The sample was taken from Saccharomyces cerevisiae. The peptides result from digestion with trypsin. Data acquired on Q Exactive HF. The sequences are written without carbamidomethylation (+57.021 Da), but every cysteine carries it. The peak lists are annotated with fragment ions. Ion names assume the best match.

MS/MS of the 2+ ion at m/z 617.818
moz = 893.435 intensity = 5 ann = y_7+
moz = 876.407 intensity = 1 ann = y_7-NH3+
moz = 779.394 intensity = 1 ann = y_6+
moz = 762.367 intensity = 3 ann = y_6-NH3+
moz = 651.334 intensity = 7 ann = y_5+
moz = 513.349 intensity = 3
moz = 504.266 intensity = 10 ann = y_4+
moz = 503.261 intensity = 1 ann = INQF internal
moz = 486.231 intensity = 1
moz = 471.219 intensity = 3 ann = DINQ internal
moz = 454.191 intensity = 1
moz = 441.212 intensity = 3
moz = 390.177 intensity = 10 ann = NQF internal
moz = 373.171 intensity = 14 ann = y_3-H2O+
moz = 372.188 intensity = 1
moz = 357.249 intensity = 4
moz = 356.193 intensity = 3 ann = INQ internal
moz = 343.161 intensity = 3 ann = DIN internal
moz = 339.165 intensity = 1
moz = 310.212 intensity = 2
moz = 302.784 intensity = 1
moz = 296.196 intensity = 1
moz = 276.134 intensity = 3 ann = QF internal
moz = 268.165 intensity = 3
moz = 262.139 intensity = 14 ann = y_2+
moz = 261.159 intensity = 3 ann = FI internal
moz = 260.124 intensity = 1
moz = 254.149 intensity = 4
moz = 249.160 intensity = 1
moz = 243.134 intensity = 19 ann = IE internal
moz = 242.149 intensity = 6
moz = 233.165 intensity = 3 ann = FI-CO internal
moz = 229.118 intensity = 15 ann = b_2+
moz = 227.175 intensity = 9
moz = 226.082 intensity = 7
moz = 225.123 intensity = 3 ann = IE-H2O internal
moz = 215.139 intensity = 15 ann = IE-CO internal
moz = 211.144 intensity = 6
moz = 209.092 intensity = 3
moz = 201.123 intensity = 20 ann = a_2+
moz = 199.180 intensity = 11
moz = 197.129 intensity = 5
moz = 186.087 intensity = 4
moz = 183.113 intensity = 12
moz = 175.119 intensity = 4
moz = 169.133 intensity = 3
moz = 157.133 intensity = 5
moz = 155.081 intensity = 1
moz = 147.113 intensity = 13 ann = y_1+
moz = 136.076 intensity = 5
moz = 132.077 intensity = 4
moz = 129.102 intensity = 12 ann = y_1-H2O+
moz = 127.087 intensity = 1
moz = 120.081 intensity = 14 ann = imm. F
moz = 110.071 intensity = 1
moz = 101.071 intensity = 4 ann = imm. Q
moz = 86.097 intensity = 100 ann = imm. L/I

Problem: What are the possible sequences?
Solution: LDINQFIEDK (confidence 99%)